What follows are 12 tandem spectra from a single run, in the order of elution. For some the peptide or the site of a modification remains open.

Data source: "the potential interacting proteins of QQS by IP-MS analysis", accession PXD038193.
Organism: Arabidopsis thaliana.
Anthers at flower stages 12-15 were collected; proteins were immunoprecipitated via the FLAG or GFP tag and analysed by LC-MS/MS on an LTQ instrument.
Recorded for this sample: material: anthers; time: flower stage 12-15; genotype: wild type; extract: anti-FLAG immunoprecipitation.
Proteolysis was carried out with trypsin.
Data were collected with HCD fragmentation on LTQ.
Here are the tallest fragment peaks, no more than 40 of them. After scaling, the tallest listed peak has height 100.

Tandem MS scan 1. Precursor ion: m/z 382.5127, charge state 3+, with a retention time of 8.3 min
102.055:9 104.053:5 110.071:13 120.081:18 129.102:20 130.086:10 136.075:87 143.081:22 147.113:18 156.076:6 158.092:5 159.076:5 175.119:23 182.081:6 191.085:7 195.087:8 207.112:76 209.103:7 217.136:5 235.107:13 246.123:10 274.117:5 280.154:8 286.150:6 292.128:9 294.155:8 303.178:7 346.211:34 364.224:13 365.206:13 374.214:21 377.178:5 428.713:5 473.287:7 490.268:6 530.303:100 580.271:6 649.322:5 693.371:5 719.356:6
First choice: SMAHDASEAVK
Match probability: 0.90
Next best: none
Peak identities: 147.113 y1+; 719.356 y7+; 428.713 y8++; 129.102 y1-H2O+; 130.086 y1-NH3+; 294.155 y6-NH3++; 191.085 a2+; 102.055 immonium E; 104.053 immonium M; 110.071 immonium H
Probable co-eluting peptide: AYGVAQR [z=2] - 175.119 y1+; 235.107 b2+; 292.128 b3+; 303.178 y2+; 374.214 y3+; 473.287 y4+; 530.303 y5+; 693.371 y6+

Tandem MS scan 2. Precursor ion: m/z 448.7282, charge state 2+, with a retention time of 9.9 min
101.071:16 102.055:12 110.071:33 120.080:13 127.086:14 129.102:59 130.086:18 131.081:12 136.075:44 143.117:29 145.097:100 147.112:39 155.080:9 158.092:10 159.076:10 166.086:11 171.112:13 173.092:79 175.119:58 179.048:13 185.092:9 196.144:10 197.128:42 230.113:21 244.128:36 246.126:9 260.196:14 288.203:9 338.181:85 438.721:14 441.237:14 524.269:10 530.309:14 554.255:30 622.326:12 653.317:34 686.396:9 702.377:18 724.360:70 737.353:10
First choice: TAAVTDYR
Match probability: 0.60
Next best: TAAVSEYR, 0.35
The fragments do not clearly separate these candidates.
Peak identities (top candidate): 175.119 y1+; 338.181 y2+; 554.255 y4+; 653.317 y5+; 724.360 y6+; 173.092 b2+; 244.128 b3+; 158.092 y1-NH3+; 155.080 b2-H2O+; 145.097 a2+; 143.117 internal AV-CO; 171.112 internal AV; 136.075 immonium Y

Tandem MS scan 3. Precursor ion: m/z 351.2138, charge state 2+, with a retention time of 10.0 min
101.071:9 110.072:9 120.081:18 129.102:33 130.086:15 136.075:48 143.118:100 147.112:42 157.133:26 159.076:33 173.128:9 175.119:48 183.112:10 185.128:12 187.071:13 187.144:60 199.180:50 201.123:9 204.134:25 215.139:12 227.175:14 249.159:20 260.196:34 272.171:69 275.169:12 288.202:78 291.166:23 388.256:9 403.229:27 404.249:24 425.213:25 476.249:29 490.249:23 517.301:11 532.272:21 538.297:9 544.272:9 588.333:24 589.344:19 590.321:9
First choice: LAELAGK
Match probability: 0.98
Next best: none
Peak identities: 147.112 y1+; 204.134 y2+; 275.169 y3+; 388.256 y4+; 517.301 y5+; 588.333 y6+; 185.128 b2+; 129.102 y1-H2O+; 130.086 y1-NH3+; 157.133 a2+

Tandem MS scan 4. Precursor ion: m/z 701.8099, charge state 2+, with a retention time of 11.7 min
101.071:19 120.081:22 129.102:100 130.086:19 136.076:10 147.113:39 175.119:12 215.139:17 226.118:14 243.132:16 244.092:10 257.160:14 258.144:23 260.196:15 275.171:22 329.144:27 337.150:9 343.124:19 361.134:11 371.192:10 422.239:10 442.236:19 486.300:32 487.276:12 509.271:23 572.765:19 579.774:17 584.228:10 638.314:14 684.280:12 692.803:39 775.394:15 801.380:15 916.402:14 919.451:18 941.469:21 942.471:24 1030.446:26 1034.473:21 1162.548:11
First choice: EDKNDYESFQK
Match probability: 0.99
Next best: none
Peak identities: 147.113 y1+; 275.171 y2+; 422.239 y3+; 509.271 y4+; 638.314 y5+; 801.380 y6+; 916.402 y7+; 1030.446 y8+; 579.774 y9++; 129.102 y1-H2O+; 130.086 y1-NH3+; 257.160 y2-H2O+; 258.144 y2-NH3+; 584.228 b5-H2O+; 692.803 parent-H2O++; 101.071 immonium Q; 120.081 immonium F; 136.076 immonium Y

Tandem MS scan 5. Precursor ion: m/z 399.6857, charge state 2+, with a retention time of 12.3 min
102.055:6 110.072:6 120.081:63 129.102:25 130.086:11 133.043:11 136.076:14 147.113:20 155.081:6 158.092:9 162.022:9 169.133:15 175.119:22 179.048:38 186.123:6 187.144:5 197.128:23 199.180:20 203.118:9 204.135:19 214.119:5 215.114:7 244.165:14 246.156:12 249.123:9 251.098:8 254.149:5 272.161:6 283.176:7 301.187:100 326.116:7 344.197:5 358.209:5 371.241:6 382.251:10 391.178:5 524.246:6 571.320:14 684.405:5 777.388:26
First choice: FMMANGK
Match probability: 0.85
Next best: none
Peak identities: 147.113 y1+; 204.135 y2+; 129.102 y1-H2O+; 130.086 y1-NH3+; 186.123 y2-H2O+; 391.178 parent-NH3++; 120.081 immonium F

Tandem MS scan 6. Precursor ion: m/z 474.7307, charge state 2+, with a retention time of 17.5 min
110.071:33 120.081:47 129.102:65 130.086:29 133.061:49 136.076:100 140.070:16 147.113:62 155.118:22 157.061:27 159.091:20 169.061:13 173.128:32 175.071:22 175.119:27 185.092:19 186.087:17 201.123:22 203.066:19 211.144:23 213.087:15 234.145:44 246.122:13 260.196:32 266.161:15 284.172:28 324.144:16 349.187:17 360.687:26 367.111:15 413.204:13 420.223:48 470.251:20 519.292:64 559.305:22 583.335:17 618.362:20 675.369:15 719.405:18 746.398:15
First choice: SDYLWHK
Match probability: 0.99
Next best: none
Peak identities: 147.113 y1+; 284.172 y2+; 470.251 y3+; 583.335 y4+; 746.398 y5+; 203.066 b2+; 129.102 y1-H2O+; 130.086 y1-NH3+; 266.161 y2-H2O+; 175.071 a2+; 110.071 immonium H; 136.076 immonium Y; 159.091 immonium W
Probable co-eluting peptide: ETTVVWSK [z=2] - 234.145 y2+; 420.223 y3+; 519.292 y4+; 618.362 y5+; 719.405 y6+

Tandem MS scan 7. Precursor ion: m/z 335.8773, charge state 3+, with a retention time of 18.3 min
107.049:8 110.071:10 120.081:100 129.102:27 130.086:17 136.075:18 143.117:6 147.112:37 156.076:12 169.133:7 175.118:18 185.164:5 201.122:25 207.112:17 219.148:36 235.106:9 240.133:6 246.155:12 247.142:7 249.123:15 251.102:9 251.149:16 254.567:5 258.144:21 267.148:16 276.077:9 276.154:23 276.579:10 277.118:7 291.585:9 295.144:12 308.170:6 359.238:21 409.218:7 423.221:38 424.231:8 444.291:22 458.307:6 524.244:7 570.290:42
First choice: IHPVTVLAR
Match probability: 0.90
Next best: none
Peak identities: 175.118 y1+; 246.155 y2+; 359.238 y3+; 458.307 y4+; 251.149 b2+; 110.071 immonium H

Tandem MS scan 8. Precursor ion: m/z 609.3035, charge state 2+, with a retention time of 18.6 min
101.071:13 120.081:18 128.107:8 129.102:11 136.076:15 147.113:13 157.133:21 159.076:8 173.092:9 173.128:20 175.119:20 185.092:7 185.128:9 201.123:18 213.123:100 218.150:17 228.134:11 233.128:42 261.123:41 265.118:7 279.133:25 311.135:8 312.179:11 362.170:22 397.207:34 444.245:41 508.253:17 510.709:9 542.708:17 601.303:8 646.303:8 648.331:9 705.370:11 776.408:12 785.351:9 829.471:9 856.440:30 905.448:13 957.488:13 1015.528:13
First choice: PYTPISDPEAK
Match probability: 0.85
Next best: none
Peak identities: 147.113 y1+; 218.150 y2+; 444.245 y4+; 646.303 y6+; 856.440 y8+; 957.488 y9+; 261.123 b2+; 362.170 b3+; 129.102 y1-H2O+; 201.123 y2-NH3+; 233.128 a2+; 136.076 immonium Y

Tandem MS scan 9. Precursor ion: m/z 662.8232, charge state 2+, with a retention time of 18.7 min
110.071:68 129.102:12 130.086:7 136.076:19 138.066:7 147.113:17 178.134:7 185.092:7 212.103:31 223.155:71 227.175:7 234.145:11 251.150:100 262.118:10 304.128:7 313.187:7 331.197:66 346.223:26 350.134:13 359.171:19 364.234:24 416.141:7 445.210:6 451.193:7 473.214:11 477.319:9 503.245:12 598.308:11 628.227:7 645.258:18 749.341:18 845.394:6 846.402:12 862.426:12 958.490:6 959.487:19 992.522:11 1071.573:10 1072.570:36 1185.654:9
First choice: EGYLLSGSQDQK
Match probability: 0.90
Next best: none
Peak identities: 147.113 y1+; 749.341 y7+; 862.426 y8+; 350.134 b3+; 129.102 y1-H2O+; 130.086 y1-NH3+; 845.394 y8-NH3+; 958.490 y9-NH3+; 445.210 b4-H2O+; 136.076 immonium Y

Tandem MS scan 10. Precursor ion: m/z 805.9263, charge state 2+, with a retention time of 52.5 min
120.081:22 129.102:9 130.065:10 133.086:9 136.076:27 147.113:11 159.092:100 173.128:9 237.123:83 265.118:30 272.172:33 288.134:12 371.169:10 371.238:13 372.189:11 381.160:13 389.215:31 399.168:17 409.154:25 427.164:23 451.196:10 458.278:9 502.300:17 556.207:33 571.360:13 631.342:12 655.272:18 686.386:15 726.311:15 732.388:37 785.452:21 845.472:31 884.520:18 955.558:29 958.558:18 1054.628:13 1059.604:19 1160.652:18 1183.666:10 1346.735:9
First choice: TYWTTLITEINQK
Match probability: 0.99
Next best: none
Peak identities: 147.113 y1+; 389.215 y3+; 502.300 y4+; 631.342 y5+; 732.388 y6+; 845.472 y7+; 958.558 y8+; 1059.604 y9+; 1160.652 y10+; 1346.735 y11+; 265.118 b2+; 451.196 b3+; 129.102 y1-H2O+; 372.189 y3-NH3+; 237.123 a2+; 288.134 internal WT; 136.076 immonium Y; 159.092 immonium W

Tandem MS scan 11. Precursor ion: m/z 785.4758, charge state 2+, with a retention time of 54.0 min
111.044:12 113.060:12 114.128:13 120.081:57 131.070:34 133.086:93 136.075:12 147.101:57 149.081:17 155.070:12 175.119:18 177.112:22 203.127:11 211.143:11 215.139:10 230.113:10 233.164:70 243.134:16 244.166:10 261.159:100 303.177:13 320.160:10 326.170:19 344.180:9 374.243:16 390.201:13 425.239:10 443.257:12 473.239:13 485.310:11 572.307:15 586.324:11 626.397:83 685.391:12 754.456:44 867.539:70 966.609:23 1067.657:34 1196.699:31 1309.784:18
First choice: IFIETVLQPLIQR
Match probability: 0.99
Next best: none
Peak identities: 175.119 y1+; 303.177 y2+; 626.397 y5+; 754.456 y6+; 867.539 y7+; 966.609 y8+; 1067.657 y9+; 1196.699 y10+; 1309.784 y11+; 261.159 b2+; 374.243 b3+; 586.324 b5-H2O+; 685.391 b6-H2O+; 233.164 a2+; 211.143 internal PL; 215.139 internal IE-CO; 243.134 internal IE; 326.170 internal IET-H2O; 344.180 internal IET; 390.201 internal FIE; 120.081 immonium F

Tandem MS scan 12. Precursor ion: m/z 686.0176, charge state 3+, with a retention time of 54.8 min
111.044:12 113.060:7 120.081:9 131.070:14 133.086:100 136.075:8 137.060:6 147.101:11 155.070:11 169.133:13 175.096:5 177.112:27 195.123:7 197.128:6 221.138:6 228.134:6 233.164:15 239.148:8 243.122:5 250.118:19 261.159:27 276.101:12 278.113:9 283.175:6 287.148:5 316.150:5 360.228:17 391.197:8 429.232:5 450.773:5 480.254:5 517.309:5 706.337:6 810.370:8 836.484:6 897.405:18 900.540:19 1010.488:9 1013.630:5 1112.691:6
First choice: NYISEVIVQLSSNEASFR
Match probability: 0.90
Next best: none
Peak identities: 480.254 y4+; 810.370 y7+; 897.405 y8+; 1010.488 y9+; 278.113 b2+; 391.197 b3+; 706.337 b6+; 250.118 a2+; 316.150 internal SEV; 429.232 internal ISEV; 120.081 immonium F; 136.075 immonium Y